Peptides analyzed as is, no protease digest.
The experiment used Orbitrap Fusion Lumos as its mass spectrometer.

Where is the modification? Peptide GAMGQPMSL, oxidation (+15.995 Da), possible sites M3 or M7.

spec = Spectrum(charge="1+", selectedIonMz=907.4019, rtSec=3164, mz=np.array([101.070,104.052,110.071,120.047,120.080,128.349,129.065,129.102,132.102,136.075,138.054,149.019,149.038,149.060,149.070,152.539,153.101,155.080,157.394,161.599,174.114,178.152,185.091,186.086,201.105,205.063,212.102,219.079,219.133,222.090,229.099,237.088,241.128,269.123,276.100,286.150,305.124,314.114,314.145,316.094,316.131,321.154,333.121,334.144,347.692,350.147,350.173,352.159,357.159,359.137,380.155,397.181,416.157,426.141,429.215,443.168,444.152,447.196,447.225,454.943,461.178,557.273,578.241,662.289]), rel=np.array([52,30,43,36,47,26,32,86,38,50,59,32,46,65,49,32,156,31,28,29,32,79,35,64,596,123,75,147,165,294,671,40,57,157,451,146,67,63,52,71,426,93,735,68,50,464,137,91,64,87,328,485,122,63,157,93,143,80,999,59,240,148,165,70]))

Take b3 at 276.100, b4 at 333.121 and y4 at 447.225: this evidence fits M3 and not M7. The modification is located at M3, i.e. GAM[+15.9949]GQPMSL.

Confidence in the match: 0.99
Ion assignments: a2 (101.07); imm M (104.05); b2 (129.07); y1 (132.10); b3-CH4SO (212.10); y2 (219.13); b4-CH4SO (269.12); b3 (276.10); a4 (305.12); internal PMS (316.13); b4 (333.12); y3 (350.17); internal QPM (357.16); b5-CH4SO (397.18); y4-H2O (429.22); b5-H2O (443.17); b5-NH3 (444.15); y4 (447.23); b5 (461.18); y5-H2O (557.27)